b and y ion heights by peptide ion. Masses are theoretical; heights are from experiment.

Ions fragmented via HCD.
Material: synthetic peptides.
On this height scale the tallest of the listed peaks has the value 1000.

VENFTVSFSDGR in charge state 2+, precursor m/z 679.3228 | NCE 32
1) (175.119 30) <y1>
2) (229.118 440) <b2>
3) (232.140 430) <y2>
4) (343.161 360) <b3>
5) (347.167 50) <y3>
6) (434.199 120) <y4>
7) (490.230 60) <b4>
8) (581.268 210) <y5>
9) (591.277 30) <b5>
10) (668.300 1000) <y6>
11) (767.368 650) <y7>
12) (868.416 930) <y8>
13) (1015.484 300) <y9>
14) (1129.527 440) <y10>
15) (1258.570 60) <y11>

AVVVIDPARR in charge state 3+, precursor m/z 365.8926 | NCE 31
1) (171.113 170) <b2>
2) (175.119 390) <y1>
3) (250.159 1000) <y4²⁺>
4) (270.181 30) <b3>
5) (307.672 50) <y5²⁺>
6) (364.214 160) <y6²⁺>
7) (413.748 290) <y7²⁺>
8) (463.283 410) <y8²⁺>
9) (499.310 170) <y4>
10) (512.817 20) <y9²⁺>
11) (614.337 60) <y5>
12) (727.421 50) <y6>

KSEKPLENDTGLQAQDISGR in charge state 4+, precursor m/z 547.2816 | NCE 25
1) (232.140 50) <y2>
2) (319.172 260) <y3>
3) (338.175 60) <y6²⁺>
4) (345.177 30) <b3>
5) (373.693 50) <y7²⁺>
6) (432.257 230) <y4>
7) (437.723 30) <y8²⁺>
8) (438.230 60) <b12³⁺>
9) (473.272 30) <b4>
10) (480.916 60) <b13³⁺>
11) (504.595 80) <b14³⁺>
12) (521.264 10) <b9²⁺>
13) (547.283 1000) <y5>
14) (571.788 20) <b10²⁺>
15) (585.623 30) <b16³⁺>
16) (600.299 560) <b11²⁺>
17) (656.841 560) <b12²⁺>
18) (675.342 320) <y6>
19) (720.870 480) <b13²⁺>
20) (746.379 300) <y7>
21) (756.389 160) <b14²⁺>
22) (820.418 30) <b15²⁺>
23) (857.424 30) <y16²⁺>
24) (874.438 20) <y8>
25) (877.931 80) <b16²⁺>

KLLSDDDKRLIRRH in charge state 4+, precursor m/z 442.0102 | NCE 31
1) (156.077 70) <y1>
2) (242.186 30) <b2>
3) (326.886 1000) <y7³⁺>
4) (355.270 20) <b3>
5) (365.228 150) <y8³⁺>
6) (403.571 180) <y9³⁺>
7) (433.254 30) <b11³⁺>
8) (441.913 50) <y10³⁺>
9) (470.924 190) <y11³⁺>
10) (489.825 70) <y7²⁺>
11) (508.618 730) <y12³⁺>
12) (537.321 10) <b13³⁺>
13) (546.313 540) <y13³⁺>
14) (557.329 20) <b5>
15) (604.852 20) <y9²⁺>
16) (662.366 20) <y10²⁺>
17) (672.356 10) <b6>
18) (705.882 110) <y11²⁺>
19) (762.424 20) <y12²⁺>
20) (787.383 60) <b7>

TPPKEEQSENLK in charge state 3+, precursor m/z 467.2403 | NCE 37
1) (147.113 680) <y1>
2) (199.108 390) <b2>
3) (260.197 350) <y2>
4) (374.240 430) <y3>
5) (503.282 140) <y4>
6) (552.780 480) <y9²⁺>
7) (590.314 670) <y5>
8) (601.307 1000) <y10²⁺>
9) (649.833 210) <y11²⁺>
10) (718.373 220) <y6>
11) (847.416 350) <y7>
12) (976.458 910) <y8>
13) (1104.553 300) <y9>
14) (1201.606 80) <y10>

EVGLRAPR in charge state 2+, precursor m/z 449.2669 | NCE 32
1) (175.119 214) <y1>
2) (229.118 101) <b2>
3) (250.159 22) <y4²⁺>
4) (272.172 135) <y2>
5) (286.140 56) <b3>
6) (306.701 34) <y5²⁺>
7) (335.211 112) <y6²⁺>
8) (343.209 259) <y3>
9) (384.746 1000) <y7²⁺>
10) (499.310 11) <y4>
11) (555.325 79) <b5>
12) (612.394 22) <y5>
13) (626.362 45) <b6>
14) (669.415 67) <y6>
15) (723.415 67) <b7>

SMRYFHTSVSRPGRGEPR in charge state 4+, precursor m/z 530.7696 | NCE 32
1) (175.119 135) <y1>
2) (219.080 27) <b2>
3) (272.172 892) <y2>
4) (370.876 27) <y10³⁺>
5) (375.181 27) <b3>
6) (384.709 27) <y7²⁺>
7) (399.886 14) <y11³⁺>
8) (411.689 189) <b6²⁺>
9) (433.569 135) <y12³⁺>
10) (458.236 68) <y4>
11) (462.213 149) <b7²⁺>
12) (479.255 81) <y13³⁺>
13) (506.276 68) <y9²⁺>
14) (528.278 54) <y14³⁺>
15) (538.244 41) <b4>
16) (554.948 68) <b14³⁺>
17) (555.810 68) <y10²⁺>
18) (582.633 122) <y15³⁺>
19) (599.326 284) <y11²⁺>
20) (616.969 1000) <b16³⁺>
21) (649.320 54) <b17³⁺>
22) (649.850 270) <y12²⁺>
23) (685.313 149) <b5>
24) (718.379 27) <y13²⁺>
25) (822.372 68) <b6>

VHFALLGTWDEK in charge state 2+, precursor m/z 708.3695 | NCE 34
1) (147.113 120) <y1>
2) (237.135 1000) <b2>
3) (276.155 150) <y2>
4) (384.203 360) <b3>
5) (391.182 110) <y3>
6) (455.240 130) <b4>
7) (568.324 90) <b5>
8) (577.262 140) <y4>
9) (658.835 120) <y11²⁺>
10) (678.309 80) <y5>
11) (681.408 40) <b6>
12) (735.331 220) <y6>
13) (738.430 10) <b7>
14) (848.415 150) <y7>
15) (961.499 100) <y8>
16) (1032.536 170) <y9>
17) (1179.604 260) <y10>

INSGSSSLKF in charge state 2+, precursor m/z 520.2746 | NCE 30
1) (166.086 190) <y1>
2) (228.134 540) <b2>
3) (294.181 320) <y2>
4) (315.166 80) <b3>
5) (406.711 20) <y8²⁺>
6) (407.265 60) <y3>
7) (463.733 30) <y9²⁺>
8) (494.297 50) <y4>
9) (581.329 100) <y5>
10) (633.284 30) <b7>
11) (668.361 130) <y6>
12) (725.383 230) <y7>
13) (746.368 20) <b8>
14) (812.415 1000) <y8>
15) (926.458 650) <y9>

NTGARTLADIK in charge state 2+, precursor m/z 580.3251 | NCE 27
1) (147.113 190) <y1>
2) (216.098 30) <b2>
3) (260.197 740) <y2>
4) (375.224 20) <y3>
5) (446.261 10) <y4>
6) (450.730 30) <b9²⁺>
7) (472.780 20) <y9²⁺>
8) (523.304 20) <y10²⁺>
9) (714.389 20) <b7>
10) (785.426 30) <b8>
11) (900.453 1000) <b9>
12) (944.552 30) <y9>
13) (1013.537 170) <b10>

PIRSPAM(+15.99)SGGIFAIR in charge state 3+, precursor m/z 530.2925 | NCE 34
1) (175.119 230) <y1>
2) (211.144 30) <b2>
3) (227.642 30) <b4²⁺>
4) (253.658 50) <y4²⁺>
5) (276.169 70) <b5²⁺>
6) (288.203 80) <y2>
7) (310.200 20) <y5²⁺>
8) (311.687 370) <b6²⁺>
9) (359.240 270) <y3>
10) (367.245 80) <b3>
11) (385.205 380) <b7²⁺>
12) (428.721 80) <b8²⁺>
13) (454.277 90) <b4>
14) (457.232 50) <b9²⁺>
15) (484.255 10) <y9²⁺>
16) (485.742 90) <b10²⁺>
17) (506.309 1000) <y4>
18) (542.284 20) <b11²⁺>
19) (551.330 10) <b5>
20) (619.393 210) <y5>
21) (622.367 760) <b6>
22) (676.414 450) <y6>
23) (689.867 170) <y13²⁺>
24) (733.436 560) <y7>
25) (746.409 200) <y14²⁺>
26) (769.403 120) <b7>
27) (820.468 770) <y8>
28) (856.435 20) <b8>
29) (913.456 20) <b9>
30) (967.503 40) <y9>
31) (970.477 150) <b10>
32) (1038.540 10) <y10>
33) (1083.562 20) <b11>

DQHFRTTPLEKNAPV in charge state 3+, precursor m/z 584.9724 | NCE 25
1) (215.139 1000) <y2>
2) (244.093 222) <b2>
3) (381.152 111) <b3>
4) (434.250 556) <y8²⁺>
5) (443.712 889) <b7²⁺>
6) (548.780 111) <b9²⁺>
7) (686.883 333) <y12²⁺>
8) (755.412 444) <y13²⁺>
9) (769.889 444) <b13²⁺>
10) (867.493 333) <y8>
11) (886.417 222) <b7>